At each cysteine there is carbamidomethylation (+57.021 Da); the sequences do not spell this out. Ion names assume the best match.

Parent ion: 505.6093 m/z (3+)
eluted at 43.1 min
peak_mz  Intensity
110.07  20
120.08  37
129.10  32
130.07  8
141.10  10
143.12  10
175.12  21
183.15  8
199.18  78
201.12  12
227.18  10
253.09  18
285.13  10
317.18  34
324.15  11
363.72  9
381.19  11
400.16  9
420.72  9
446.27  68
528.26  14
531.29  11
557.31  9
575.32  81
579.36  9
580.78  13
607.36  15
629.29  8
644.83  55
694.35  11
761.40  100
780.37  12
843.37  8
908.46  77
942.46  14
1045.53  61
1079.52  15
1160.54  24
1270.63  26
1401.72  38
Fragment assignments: 175.12 is y1; 446.27 is y4; 575.32 is y5; 761.40 is y6; 908.46 is y7; 1045.53 is y8; 1160.54 is y9; 580.78 is y9(2+); 644.83 is y10(2+); 1401.72 is y11; 227.18 is b2; 607.36 is b5; 557.31 is y5-H2O; 1270.63 is y10-H2O; 199.18 is a2; 579.36 is a5; 253.09 is int(DH); 285.13 is int(HF); 381.19 is int(KDH); 400.16 is int(DHF); 528.26 is int(KDHF); 120.08 is immonium F
Proposed peptide: LIKDHFWEGLTR
Estimated confidence: high, 99%
Molecular formula: C71H107N19O18; Calculated monoisotopic mass: 1513.8041 Da; Explained intensity: 76%; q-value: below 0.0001; Taxon: Sordaria macrospora; Measured neutral mass: 1513.806 Da; Order not shown by the fragments: G9-T11

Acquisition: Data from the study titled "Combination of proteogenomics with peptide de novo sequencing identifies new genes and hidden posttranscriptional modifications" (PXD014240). Biological source: Sordaria macrospora. The sample: strain: R19027 (wild type); genotype: wild type; genome: PRJNA391581; material: mycelium; time: 7 days; medium: BMM liquid medium; method: trypsin digestion, pH 8. Digested with trypsin.